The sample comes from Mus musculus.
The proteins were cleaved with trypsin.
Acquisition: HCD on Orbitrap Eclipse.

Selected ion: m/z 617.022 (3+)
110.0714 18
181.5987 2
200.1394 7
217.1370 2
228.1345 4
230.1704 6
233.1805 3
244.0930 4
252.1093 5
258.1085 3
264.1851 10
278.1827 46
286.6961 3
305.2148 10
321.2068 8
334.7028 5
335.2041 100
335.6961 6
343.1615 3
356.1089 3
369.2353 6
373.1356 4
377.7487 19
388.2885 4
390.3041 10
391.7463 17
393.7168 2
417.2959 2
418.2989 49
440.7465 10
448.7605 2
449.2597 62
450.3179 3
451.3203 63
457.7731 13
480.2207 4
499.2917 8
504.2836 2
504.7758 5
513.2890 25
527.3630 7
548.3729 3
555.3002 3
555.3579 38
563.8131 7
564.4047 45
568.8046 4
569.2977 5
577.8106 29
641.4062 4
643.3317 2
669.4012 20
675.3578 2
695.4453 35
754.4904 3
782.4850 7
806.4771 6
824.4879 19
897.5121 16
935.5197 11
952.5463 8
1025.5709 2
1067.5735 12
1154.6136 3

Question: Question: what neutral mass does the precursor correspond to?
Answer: 1848.044 Da; that is (m/z − 1.00728) times 3.

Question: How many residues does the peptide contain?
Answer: Residue count: 10.

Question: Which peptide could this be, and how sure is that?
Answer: [TMTpro]-LHNIDQEMLK[TMTpro] [99%]

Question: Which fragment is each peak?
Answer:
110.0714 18 imm(H)
181.5987 2 unknown
200.1394 7 int NI-CO
217.1370 2 unknown
228.1345 4 int NI
230.1704 6 unknown
233.1805 3 unknown
244.0930 4 int DQ
252.1093 5 int HN
258.1085 3 int QE
264.1851 10 unknown
278.1827 46 b2²⁺
286.6961 3 unknown
305.2148 10 cleaved tag
321.2068 8 unknown
334.7028 5 unknown
335.2041 100 b3²⁺
335.6961 6 unknown
343.1615 3 int NID
356.1089 3 unknown
369.2353 6 unknown
373.1356 4 int DQE
377.7487 19 unknown
388.2885 4 unknown
390.3041 10 a1
391.7463 17 b4²⁺
393.7168 2 unknown
417.2959 2 unknown
418.2989 49 b1
440.7465 10 b5-NH3²⁺
448.7605 2 unknown
449.2597 62 b5²⁺
450.3179 3 unknown
451.3203 63 y1
457.7731 13 unknown
480.2207 4 int HNID
499.2917 8 unknown
504.2836 2 b6-H2O²⁺
504.7758 5 b6-NH3²⁺
513.2890 25 b6²⁺
527.3630 7 a2
548.3729 3 unknown
555.3002 3 unknown
555.3579 38 b2
563.8131 7 unknown
564.4047 45 y2
568.8046 4 b7-H2O²⁺
569.2977 5 b7-NH3²⁺
577.8106 29 b7²⁺
641.4062 4 a3
643.3317 2 b8²⁺
669.4012 20 b3
675.3578 2 unknown
695.4453 35 y3
754.4904 3 a4
782.4850 7 b4
806.4771 6 y4-H2O
824.4879 19 y4
897.5121 16 b5
935.5197 11 y5-NH3
952.5463 8 y5
1025.5709 2 b6
1067.5735 12 y6
1154.6136 3 b7

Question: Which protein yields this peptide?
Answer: COP9 signalosome complex subunit 3 (Cops3, O88543), residues 373 to 382.

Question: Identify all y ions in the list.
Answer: y1, y2, y3, y4, y5 and y6.

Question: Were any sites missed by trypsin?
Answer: There are none.

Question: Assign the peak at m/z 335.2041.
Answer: m/z 335.2041 represents b3²⁺, namely the first 3 residues (LHN), charge 2+.